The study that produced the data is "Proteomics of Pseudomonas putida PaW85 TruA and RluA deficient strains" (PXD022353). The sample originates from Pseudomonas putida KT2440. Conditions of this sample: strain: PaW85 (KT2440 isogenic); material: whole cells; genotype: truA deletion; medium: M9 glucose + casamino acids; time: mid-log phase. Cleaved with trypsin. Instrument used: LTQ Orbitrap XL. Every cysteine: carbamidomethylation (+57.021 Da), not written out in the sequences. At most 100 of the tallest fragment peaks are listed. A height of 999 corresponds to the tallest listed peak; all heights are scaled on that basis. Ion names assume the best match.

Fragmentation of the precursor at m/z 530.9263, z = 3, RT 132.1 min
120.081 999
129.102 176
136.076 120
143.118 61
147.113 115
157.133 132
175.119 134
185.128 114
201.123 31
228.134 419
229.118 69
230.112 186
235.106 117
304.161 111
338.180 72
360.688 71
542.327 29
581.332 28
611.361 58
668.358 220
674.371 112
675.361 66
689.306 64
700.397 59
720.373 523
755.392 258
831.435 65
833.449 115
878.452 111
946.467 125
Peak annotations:
  120.081 immonium F
  129.102 y1-H2O
  147.113 y1
  230.112 b2
  581.332 y5
  668.358 y6
  689.306 b7
  755.392 y7
Candidate: TQSASVDFSSTSFVK, 90%
PTMs: none
Chemical formula: C69H107N17O26
Matched intensity: 43%
Backbone bonds with an ion: 6 of 14
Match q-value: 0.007
Protein: UDP-3-O-acyl-N-acetylglucosamine deacetylase (lpxC, Q88N71)
Position in protein: 169-183
Species: Pseudomonas putida